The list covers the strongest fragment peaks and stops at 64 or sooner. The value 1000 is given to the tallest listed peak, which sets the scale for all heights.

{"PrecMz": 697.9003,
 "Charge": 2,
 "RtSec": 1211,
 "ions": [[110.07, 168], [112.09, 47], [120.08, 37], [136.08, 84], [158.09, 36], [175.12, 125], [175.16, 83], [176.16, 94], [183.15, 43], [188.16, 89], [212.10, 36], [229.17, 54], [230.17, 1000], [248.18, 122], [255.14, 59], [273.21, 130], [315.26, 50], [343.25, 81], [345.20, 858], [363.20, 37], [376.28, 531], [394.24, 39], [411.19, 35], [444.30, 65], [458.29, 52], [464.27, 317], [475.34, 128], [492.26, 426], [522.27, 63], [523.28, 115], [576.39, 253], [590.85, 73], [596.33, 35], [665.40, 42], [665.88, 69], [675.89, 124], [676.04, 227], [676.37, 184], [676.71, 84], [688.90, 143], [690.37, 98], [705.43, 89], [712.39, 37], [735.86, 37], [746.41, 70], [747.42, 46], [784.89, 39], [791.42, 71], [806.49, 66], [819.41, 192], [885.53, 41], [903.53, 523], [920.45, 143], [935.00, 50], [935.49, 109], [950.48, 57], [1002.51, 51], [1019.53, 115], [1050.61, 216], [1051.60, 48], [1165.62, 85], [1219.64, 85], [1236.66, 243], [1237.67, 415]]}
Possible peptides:
  (+229.16)-DFPTETVK(+229.16) [near certain]
Monoisotopic mass: 1393.7859 Da
Error: +0.1 ppm
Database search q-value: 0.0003
Measured neutral mass: 1393.786 Da
Order not fixed by the main ion series: none
Ion assignments: {"120.08": "immonium F", "230.17": "whole tag", "345.20": "b1", "376.28": "y1", "464.27": "a2", "475.34": "y2", "492.26": "b2", "576.39": "y3", "688.90": "precursor-18^2+", "690.37": "b4", "705.43": "y4", "806.49": "y5", "819.41": "b5", "885.53": "y6-18", "903.53": "y6", "920.45": "b6", "1019.53": "b7", "1050.61": "y7"}

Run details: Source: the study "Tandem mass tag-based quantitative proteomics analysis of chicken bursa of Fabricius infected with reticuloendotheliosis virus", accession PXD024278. Material from Gallus gallus was analysed. The sample: strain: specific-pathogen-free chicken; material: bursa of Fabricius; fraction: 8. Protein cleavage by trypsin. Instrument and fragmentation method: Q Exactive Plus, HCD.